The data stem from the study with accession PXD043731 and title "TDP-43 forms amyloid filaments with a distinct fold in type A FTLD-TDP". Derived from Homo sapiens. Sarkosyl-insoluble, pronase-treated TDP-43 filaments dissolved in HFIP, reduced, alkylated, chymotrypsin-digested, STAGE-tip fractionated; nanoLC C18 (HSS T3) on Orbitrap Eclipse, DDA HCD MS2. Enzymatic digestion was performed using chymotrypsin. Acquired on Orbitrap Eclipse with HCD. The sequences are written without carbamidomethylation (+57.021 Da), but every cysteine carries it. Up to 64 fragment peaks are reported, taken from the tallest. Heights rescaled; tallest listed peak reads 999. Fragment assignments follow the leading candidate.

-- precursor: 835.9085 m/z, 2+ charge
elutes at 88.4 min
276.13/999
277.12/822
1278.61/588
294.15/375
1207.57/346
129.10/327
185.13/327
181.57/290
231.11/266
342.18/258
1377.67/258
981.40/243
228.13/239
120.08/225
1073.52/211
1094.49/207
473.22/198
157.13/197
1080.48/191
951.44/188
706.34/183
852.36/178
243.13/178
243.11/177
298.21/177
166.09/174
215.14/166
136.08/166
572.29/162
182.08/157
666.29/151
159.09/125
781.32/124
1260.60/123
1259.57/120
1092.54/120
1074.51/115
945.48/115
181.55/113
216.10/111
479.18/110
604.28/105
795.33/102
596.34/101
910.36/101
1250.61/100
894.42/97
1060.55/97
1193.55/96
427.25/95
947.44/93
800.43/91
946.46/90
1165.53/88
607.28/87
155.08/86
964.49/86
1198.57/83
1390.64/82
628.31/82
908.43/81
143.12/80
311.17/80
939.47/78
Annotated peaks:
166.09  y1 +F
294.15  y2 +Q
185.13  b2 +AL
298.21  b3 +I
427.25  b4 +E
800.43  b8
1092.54  b10 +YE
1207.57  b11 +D
604.28  b11 2+
1278.61  b12 +A
1377.67  b13 +V
276.13  y2-H2O
277.12  y2-NH3
945.48  b9-H2O
946.46  b9-NH3
1074.51  b10-H2O
1260.60  b12-H2O
157.13  a2
1250.61  a12
120.08  imm. F
136.08  imm. Y
Match: ALIEGGMKYEDAVQF
Estimated probability: 99%
PTMs: none | Calculated mass: 1669.8022 Da | Precursor error: +0.2 ppm | Explained intensity: 47% | Bonds covered: 9 of 14 | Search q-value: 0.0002 | Species: Homo sapiens